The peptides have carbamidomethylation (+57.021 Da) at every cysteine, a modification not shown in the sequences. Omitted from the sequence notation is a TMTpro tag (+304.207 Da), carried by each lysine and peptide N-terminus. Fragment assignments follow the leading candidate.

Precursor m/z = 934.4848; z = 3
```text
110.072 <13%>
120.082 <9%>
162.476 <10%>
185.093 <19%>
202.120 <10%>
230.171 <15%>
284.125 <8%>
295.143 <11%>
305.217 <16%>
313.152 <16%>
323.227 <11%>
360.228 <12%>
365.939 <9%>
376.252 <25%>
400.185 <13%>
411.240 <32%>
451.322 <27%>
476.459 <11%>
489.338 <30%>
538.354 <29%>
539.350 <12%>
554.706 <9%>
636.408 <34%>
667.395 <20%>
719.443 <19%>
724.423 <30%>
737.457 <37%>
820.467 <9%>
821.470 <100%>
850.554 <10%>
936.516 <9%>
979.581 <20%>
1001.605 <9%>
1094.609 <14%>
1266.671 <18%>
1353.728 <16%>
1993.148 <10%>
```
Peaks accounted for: 451.322 (y1); 538.354 (y2); 667.395 (y3); 724.423 (y4); 821.470 (y5); 411.240 (y5++); 376.252 (b1); 489.338 (b2); 636.408 (b3); 737.457 (b4); 979.581 (b6); 1094.609 (b7); 1266.671 (b9); 719.443 (b4-H2O); 185.093 (internal SP); 284.125 (internal PGE); 295.143 (internal PSQ-H2O); 313.152 (internal PSQ); 400.185 (internal SPSQ); 120.082 (immonium F); 305.217 (cleaved tag)
Interpretation: ALFTLEDGDSPSQSLDPGESK (confidence 0.99)
Modifications: only the fixed ones
Chemical formula: C109[13C]14H195N25[15N]4O44
Monoisotopic mass: 2800.4264 Da
Mass error: +2.2 ppm
Share of listed intensity explained: 75%
Bonds covered: 12 of 20
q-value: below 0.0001
Taxon: Mus musculus
Neutral mass: 2800.433 Da

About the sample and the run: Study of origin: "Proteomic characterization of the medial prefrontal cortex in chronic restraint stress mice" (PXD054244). The sample material stems from Mus musculus. Sample details: material: medial prefrontal cortex. The protease used was trypsin. Mass spectrometer: Orbitrap Fusion Lumos.